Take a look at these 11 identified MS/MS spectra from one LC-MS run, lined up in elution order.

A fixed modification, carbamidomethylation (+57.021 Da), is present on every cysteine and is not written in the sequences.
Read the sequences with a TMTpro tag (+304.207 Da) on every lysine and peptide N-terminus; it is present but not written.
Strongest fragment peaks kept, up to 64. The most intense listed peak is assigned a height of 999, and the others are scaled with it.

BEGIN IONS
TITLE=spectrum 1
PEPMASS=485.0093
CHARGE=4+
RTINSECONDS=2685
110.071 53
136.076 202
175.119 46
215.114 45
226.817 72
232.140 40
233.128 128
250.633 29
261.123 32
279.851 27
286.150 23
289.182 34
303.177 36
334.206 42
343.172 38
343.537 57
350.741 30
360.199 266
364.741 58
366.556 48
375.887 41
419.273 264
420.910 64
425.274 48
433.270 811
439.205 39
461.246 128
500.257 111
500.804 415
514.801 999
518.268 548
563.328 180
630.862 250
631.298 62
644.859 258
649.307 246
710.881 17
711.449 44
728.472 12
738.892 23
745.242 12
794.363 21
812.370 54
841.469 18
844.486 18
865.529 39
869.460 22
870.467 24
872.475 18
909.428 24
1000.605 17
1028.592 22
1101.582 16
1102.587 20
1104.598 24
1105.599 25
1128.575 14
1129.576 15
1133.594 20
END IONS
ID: GRPLHYPYMGTGAGR
P(correct): 0.99
Source protein: Acetylornithine/succinyldiaminopimelate aminotransferase (argD, Q6MRF9)
Observed mass: 1936.008 Da
Fragment matches: imm(H) 110.071; imm(Y) 136.076; y1 175.119; y2-NH3 215.114; y2 232.140; internal YP-CO 233.128; y6-H2O²⁺ 250.633; internal YP 261.123; y3-NH3 286.150; b5³⁺ 289.182; y3 303.177; y4-NH3 343.172; b6³⁺ 343.537; y4 360.199; b4²⁺ 364.741; b7³⁺ 375.887; b5²⁺ 433.270; y5 461.246; y6-H2O 500.257; b6²⁺ 514.801; y6 518.268; b7²⁺ 563.328; y7-H2O 631.298; b8²⁺ 644.859; y7 649.307; b4-NH3 711.449; b4 728.472; b10²⁺ 738.892; y8-H2O 794.363; y8 812.370; b5 865.529; y9 909.428; a6 1000.605; b6 1028.592

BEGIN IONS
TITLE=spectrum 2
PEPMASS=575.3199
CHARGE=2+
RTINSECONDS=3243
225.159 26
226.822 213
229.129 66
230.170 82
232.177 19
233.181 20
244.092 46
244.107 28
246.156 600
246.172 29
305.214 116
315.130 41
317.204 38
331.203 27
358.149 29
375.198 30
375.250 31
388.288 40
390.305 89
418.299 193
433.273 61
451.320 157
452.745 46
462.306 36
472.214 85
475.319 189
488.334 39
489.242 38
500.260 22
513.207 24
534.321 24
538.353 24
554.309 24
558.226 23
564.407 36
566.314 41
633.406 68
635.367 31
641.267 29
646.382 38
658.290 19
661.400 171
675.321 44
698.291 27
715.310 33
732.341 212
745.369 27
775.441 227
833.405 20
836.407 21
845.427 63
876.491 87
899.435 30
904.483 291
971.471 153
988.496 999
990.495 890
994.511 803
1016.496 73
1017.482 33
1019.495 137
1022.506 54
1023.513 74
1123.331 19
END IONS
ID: LGWNEAR
P(correct): 0.99
Source protein: Glycerol-3-phosphate dehydrogenase (glpD, Q6MR87)
Observed mass: 1148.625 Da
Fragment matches: y2-NH3 229.129; y2 246.156; whole tag 305.214; internal NEA 315.130; internal GWN 358.149; y3 375.198; a1 390.305; b1 418.299; y4-NH3 472.214; b2 475.319; y4 489.242; parent-H2O²⁺ 566.314; a3 633.406; y5-NH3 658.290; b3 661.400; y5 675.321; y6-NH3 715.310; y6 732.341; b4 775.441; a5 876.491; b5 904.483

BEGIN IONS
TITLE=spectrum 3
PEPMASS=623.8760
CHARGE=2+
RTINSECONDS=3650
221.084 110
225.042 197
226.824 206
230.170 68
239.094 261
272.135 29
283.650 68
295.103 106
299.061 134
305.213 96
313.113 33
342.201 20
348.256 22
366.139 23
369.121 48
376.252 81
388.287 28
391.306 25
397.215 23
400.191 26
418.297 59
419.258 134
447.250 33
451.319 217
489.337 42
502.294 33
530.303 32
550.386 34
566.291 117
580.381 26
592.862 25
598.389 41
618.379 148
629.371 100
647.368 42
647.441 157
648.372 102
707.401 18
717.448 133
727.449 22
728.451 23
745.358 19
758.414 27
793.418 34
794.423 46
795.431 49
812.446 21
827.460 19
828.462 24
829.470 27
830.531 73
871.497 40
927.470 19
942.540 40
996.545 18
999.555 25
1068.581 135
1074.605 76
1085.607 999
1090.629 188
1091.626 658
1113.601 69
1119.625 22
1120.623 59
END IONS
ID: ALEVLQNR
P(correct): 0.90
Source protein: Uncharacterized protein (Bd0413, Q6MQP7)
Observed mass: 1245.737 Da
Fragment matches: y2-NH3 272.135; whole tag 305.213; a1 348.256; b1 376.252; y3-NH3 400.191; b2 489.337; y4 530.303; b3 618.379; y5 629.371; b4 717.448; y6 758.414; b5 830.531; y7 871.497

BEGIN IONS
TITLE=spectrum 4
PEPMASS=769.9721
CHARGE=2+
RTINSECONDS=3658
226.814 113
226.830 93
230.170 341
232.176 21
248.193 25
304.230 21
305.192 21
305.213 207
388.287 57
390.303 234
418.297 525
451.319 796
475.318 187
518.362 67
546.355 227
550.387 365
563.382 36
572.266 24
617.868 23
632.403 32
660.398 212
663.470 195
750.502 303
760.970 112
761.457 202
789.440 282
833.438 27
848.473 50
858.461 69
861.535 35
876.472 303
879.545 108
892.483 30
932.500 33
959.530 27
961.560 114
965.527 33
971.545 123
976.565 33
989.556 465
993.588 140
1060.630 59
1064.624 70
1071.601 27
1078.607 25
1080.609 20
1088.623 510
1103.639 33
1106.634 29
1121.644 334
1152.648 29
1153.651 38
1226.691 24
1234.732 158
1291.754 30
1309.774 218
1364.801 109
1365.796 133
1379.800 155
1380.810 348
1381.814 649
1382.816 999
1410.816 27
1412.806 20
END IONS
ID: LGANESLVK
P(correct): 0.99
Source protein: Protein RecA (recA, P62212)
Observed mass: 1537.930 Da
Fragment matches: whole tag 305.213; a1 390.303; b1 418.297; y1 451.319; b2 475.318; a3 518.362; b3 546.355; y2 550.387; a4 632.403; b4 660.398; y3 663.470; y4 750.502; parent-H2O²⁺ 760.970; parent-NH3²⁺ 761.457; b5 789.440; a6 848.473; b6-H2O 858.461; y5-H2O 861.535; b6 876.472; y5 879.545; a7 961.560; b7-H2O 971.545; y6-NH3 976.565; b7 989.556; y6 993.588; a8 1060.630; y7 1064.624; b8-NH3 1071.601; b8 1088.623; y8-H2O 1103.639; y8 1121.644

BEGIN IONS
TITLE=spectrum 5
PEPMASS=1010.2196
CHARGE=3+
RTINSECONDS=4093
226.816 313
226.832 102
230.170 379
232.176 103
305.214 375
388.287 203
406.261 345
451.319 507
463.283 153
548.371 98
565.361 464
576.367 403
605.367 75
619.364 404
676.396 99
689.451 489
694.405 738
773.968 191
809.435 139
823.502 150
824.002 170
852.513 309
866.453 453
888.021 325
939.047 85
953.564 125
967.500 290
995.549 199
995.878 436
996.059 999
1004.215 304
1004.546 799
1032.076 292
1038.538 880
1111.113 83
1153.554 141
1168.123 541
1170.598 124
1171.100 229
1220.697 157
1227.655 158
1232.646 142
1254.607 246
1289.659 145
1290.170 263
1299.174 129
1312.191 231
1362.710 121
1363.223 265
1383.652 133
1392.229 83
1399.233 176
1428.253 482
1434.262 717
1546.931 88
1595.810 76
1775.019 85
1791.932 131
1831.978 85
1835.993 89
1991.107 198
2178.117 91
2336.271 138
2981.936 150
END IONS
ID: TGLLYTQRPVIVETDATGDENK
P(correct): 0.99
Source protein: Outer membrane protein beta-barrel domain-containing protein (Bd0293, Q6MR08)
Observed mass: 3027.637 Da
Fragment matches: whole tag 305.214; b1 406.261; y1 451.319; b2 463.283; a3 548.371; y2 565.361; b3 576.367; b8²⁺ 619.364; y3-H2O 676.396; b4 689.451; y3 694.405; b11²⁺ 773.968; y4 809.435; b12²⁺ 823.502; b12²⁺ iso1 824.002; b5 852.513; y5 866.453; b13²⁺ 888.021; b6 953.564; y6 967.500; b15²⁺ 996.059; parent-H2O³⁺ 1004.215; parent-NH3³⁺ 1004.546; y7 1038.538; y8 1153.554; b19²⁺ 1168.123; y18²⁺ 1170.598; y18²⁺ iso1 1171.100; b8-NH3 1220.697; b20²⁺ 1232.646; y9 1254.607; b21²⁺ 1289.659; b21²⁺ iso1 1290.170; y21²⁺ 1312.191; y10 1383.652; b11 1546.931; y12 1595.810; y14 1791.932; b15 1991.107

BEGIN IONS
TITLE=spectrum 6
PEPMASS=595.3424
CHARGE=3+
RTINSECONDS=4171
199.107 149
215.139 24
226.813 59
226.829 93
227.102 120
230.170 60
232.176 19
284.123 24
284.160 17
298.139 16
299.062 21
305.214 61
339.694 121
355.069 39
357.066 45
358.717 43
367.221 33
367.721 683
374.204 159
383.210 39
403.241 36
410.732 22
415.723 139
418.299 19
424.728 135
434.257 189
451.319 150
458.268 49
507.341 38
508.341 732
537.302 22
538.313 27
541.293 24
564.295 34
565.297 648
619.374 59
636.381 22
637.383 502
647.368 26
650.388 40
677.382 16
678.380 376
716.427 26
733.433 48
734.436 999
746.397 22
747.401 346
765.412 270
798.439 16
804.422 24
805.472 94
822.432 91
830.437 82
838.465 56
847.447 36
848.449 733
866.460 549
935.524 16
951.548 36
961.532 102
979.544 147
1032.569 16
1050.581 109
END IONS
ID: EMLSTLAPEGK
P(correct): 0.99
Source protein: Phosphonates-binding protein (B9G79_03830, A0A1Z3N5L2)
Observed mass: 1783.005 Da
Fragment matches: internal PE-CO 199.107; internal TL 215.139; internal PE 227.102; internal PEG 284.123; internal APE 298.139; whole tag 305.214; y4-H2O²⁺ 358.717; y4²⁺ 367.721; y5²⁺ 403.241; b1 434.257; y1 451.319; y2 508.341; a2 537.302; b2 565.297; y3-H2O 619.374; y3 637.383; a3 650.388; b3 678.380; y4-H2O 716.427; y4 734.436; b4-H2O 747.401; b4 765.412; y5 805.472; a5 838.465; b5-H2O 848.449; b5 866.460; a6 951.548; b6-H2O 961.532; b6 979.544; b7-H2O 1032.569; b7 1050.581

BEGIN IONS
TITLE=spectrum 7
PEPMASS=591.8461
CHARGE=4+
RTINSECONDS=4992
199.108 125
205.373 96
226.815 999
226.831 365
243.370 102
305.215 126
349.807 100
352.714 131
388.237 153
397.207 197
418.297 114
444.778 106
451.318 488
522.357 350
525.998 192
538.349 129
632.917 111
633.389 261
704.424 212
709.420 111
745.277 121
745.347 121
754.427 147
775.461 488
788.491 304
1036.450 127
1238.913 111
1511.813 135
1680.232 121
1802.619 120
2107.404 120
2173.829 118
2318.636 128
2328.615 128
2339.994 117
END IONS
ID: VTAGAALAAADIPALDTSK
P(correct): 0.90
Source protein: Phage related tail fibre protein (Bd2565, Q6MK48)
Observed mass: 2363.355 Da
Fragment matches: whole tag 305.215; internal ADIP 397.207; y1 451.318; y2 538.349; b4 633.389; b5 704.424; y4 754.427; b6 775.461

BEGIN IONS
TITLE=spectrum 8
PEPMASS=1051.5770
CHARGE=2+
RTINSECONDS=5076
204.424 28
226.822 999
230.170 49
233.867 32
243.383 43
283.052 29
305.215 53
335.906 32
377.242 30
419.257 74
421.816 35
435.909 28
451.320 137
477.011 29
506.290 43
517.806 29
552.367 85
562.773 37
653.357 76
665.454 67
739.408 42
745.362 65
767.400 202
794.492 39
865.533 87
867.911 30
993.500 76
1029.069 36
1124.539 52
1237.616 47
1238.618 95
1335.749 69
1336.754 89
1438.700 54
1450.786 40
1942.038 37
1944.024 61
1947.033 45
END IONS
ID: NSFNPEMIAELTK
P(correct): 0.99
Source protein: Enoyl-CoA hydratase/isomerase family protein (Bd3579, Q6MHG6)
Observed mass: 2101.139 Da
Fragment matches: whole tag 305.215; b1 419.257; y1 451.320; b2 506.290; y2 552.367; b3 653.357; y3 665.454; a4 739.408; b4 767.400; y4 794.492; y5 865.533; b6 993.500; b7 1124.539; b8 1237.616; y9 1335.749; y9 iso1 1336.754

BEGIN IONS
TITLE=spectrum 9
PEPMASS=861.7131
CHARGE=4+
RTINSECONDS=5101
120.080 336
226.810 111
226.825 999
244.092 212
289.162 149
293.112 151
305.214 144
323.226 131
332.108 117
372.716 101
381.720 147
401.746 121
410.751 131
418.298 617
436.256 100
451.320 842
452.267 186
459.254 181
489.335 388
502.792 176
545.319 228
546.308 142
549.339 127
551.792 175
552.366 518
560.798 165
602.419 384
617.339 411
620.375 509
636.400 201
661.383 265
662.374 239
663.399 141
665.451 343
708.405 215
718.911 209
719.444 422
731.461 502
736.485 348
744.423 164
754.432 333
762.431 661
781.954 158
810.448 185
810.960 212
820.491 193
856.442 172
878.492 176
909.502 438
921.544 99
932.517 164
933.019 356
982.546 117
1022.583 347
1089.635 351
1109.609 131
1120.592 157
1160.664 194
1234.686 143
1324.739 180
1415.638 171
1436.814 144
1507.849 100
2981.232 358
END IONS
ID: SVATGGTGGQIYEYVVYGGSATDGLALTK
P(correct): 0.90
Source protein: Cytochrome c domain-containing protein (Bd2528, Q6MK82)
Observed mass: 3442.823 Da
Fragment matches: whole tag 305.214; y1 451.320; y2 552.366; b4 663.399; y3 665.451; y4 736.485; b7 878.492; b10 1120.592

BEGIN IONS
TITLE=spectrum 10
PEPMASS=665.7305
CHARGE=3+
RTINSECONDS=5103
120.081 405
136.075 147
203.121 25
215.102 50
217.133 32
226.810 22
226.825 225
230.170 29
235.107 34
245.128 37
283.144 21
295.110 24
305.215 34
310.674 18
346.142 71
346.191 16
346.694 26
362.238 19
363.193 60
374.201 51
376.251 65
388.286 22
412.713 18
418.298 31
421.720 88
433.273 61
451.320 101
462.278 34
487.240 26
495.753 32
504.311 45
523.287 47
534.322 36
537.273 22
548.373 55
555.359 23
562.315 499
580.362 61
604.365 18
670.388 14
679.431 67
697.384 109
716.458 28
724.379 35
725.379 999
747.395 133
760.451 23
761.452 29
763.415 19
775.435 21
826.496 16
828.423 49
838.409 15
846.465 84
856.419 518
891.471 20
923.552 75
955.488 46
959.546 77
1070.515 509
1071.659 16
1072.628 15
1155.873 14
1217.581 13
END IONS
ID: AQQDVLLPFVEK
P(correct): 0.99
Source protein: Replication-associated recombination protein A (Bd0869, Q6MPI4)
Observed mass: 1994.170 Da
Fragment matches: imm(F) 120.081; whole tag 305.215; b1 376.251; y1 451.320; y5²⁺ 462.278; b2 504.311; y2 580.362; y3 679.431; b4 747.395; y4 826.496; b5 846.465; y5 923.552; b6 959.546; b7 1072.628

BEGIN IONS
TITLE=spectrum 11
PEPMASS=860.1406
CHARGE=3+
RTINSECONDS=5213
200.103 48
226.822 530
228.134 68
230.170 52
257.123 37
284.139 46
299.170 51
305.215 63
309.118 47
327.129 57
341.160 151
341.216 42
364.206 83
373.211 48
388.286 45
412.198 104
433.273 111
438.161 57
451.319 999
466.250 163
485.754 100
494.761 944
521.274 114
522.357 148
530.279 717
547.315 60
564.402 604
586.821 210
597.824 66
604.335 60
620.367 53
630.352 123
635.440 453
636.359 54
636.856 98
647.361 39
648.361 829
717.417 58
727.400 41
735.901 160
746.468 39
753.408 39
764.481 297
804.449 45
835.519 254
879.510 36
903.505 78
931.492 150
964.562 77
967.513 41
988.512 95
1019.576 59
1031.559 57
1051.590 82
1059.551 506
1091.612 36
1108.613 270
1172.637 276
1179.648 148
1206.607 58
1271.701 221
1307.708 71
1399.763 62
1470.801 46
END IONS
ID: QGGTPWGALVQAGSEAEALK
P(correct): 0.99
Source protein: Carbamoyl phosphate synthase small chain (carA, Q6MPJ7)
Observed mass: 2577.400 Da
Fragment matches: internal QA 200.103; internal VQ 228.134; internal QAG 257.123; internal PW 284.139; internal VQA 299.170; whole tag 305.215; internal PWG 341.160; internal LVQ 341.216; internal PWGA 412.198; b1 433.273; y1 451.319; b3 547.315; y2 564.402; a4 620.367; b4-H2O 630.352; y3 635.440; b4 648.361; b5-H2O 727.400; y4-H2O 746.468; y4 764.481; y5 835.519; b6 931.492; y6 964.562; b7 988.512; a8 1031.559; y7 1051.590; b8 1059.551; y8 1108.613; b9 1172.637; y9 1179.648; b10 1271.701; y10 1307.708; b11 1399.763; b12 1470.801

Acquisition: The analysed material came from Bdellovibrio bacteriovorus HD100. Sample details: strain: HD100 and K-12 MG1655; material: cell pellet; genotype: wild type; medium: Ca/HEPES buffer. Peptides were generated by digestion with trypsin. The measurements were made on Orbitrap Fusion Lumos.